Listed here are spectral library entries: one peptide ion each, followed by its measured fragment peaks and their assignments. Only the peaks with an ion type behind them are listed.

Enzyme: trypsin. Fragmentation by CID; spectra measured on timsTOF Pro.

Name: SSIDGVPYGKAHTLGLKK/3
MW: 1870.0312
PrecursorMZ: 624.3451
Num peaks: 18
270.142 1 b3-H2O
275.208 1 y2
403.177 4 b4
442.189 3 b5-H2O
460.198 2 b5
541.258 7 b6-H2O
559.268 6 b6
657.328 1 b13++
659.438 4 y6
706.423 3 y13++
867.534 2 y8
1052.664 5 y10
1312.765 88 y12
1468.857 22 y14
1583.880 56 y15
1696.965 36 y16
1783.994 10 y17
1871.026 100 precursor
Confidence: 0.99